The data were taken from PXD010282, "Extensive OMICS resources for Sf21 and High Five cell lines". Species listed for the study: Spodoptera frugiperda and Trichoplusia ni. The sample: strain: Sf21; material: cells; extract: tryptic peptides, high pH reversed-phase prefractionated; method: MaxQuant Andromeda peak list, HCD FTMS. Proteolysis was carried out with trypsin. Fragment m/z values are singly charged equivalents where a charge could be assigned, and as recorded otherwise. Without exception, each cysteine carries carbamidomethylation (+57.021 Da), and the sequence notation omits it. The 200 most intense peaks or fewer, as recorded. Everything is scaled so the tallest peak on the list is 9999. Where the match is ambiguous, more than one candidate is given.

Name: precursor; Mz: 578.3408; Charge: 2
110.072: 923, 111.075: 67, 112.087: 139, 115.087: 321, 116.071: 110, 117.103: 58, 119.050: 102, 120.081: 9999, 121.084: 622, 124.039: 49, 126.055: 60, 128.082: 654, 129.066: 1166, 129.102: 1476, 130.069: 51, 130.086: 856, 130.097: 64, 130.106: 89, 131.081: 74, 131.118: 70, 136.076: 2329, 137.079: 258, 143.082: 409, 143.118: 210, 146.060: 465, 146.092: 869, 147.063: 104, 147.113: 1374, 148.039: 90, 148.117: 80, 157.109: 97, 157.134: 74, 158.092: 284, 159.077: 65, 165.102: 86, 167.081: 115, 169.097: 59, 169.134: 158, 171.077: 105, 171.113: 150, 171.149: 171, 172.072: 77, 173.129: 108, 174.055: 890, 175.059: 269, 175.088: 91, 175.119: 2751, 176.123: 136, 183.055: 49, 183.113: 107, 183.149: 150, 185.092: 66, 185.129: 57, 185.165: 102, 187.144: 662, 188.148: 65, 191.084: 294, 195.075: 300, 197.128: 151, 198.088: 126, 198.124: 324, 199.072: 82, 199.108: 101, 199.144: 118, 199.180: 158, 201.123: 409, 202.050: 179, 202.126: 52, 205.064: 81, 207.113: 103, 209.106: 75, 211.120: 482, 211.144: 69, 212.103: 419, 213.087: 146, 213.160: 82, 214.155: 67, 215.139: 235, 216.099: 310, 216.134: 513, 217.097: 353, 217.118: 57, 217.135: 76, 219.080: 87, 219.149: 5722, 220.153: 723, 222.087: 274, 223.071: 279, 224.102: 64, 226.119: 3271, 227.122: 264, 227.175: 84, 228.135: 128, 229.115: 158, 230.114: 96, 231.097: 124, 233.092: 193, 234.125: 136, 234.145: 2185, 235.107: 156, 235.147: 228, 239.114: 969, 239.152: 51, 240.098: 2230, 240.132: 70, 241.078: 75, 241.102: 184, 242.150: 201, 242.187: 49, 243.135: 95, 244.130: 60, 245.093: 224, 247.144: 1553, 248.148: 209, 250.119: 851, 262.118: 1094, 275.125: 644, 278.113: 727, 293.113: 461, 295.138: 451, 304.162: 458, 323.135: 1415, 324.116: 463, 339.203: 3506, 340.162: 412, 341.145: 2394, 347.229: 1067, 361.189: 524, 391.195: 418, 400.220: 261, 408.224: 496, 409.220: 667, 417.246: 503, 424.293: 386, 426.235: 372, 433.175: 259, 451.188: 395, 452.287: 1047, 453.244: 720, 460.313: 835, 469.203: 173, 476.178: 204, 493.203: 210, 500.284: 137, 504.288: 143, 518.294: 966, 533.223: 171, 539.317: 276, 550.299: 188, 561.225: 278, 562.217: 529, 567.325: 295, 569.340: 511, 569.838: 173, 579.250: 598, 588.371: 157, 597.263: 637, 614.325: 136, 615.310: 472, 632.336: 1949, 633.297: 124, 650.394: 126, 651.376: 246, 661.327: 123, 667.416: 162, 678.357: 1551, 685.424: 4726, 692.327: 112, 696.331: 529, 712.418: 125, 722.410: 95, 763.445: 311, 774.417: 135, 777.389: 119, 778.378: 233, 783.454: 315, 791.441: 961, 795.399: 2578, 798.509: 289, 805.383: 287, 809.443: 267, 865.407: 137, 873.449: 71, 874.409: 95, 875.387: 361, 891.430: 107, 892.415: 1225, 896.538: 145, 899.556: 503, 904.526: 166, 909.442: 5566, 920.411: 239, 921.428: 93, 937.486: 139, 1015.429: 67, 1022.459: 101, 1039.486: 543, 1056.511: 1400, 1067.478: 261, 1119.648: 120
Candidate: QQTLPQIISK - almost certain, 99%
Chemical formula: C51H90N14O16
Share of listed intensity explained: 27%
Cleavages seen: 8 of 9
Measured neutral mass: 1154.667 Da
Fragment ions:
| m/z | ion |
|---|---|
| 129.102 | y1-H2O |
| 130.086 | y1-NH3 |
| 147.113 | y1 |
| 148.117 | y1 13C |
| 216.134 | y2-H2O |
| 217.118 | y2-NH3 |
| 217.135 | y2-H2O 13C |
| 234.145 | y2 |
| 235.147 | y2 13C |
| 239.114 | b2-H2O |
| 240.098 | b2-NH3 |
| 241.102 | b2-NH3 13C |
| 339.203 | int(LPQ) |
| 340.162 | b3-H2O |
| 341.145 | b3-NH3 |
| 347.229 | y3 |
| 452.287 | int(LPQI) |
| 453.244 | b4-H2O |
| 460.313 | y4 |
| 539.317 | int(PQIIS) |
| 550.299 | b5-H2O |
| 569.340 | precursor-H2O^2 |
| 569.838 | precursor-H2O^2 13C |
| 588.371 | y5 |
| 667.416 | y6-H2O |
| 678.357 | b6-H2O |
| 685.424 | y6 |
| 791.441 | b7-H2O |
| 798.509 | y7 |
| 899.556 | y8 |
| 904.526 | b8-H2O |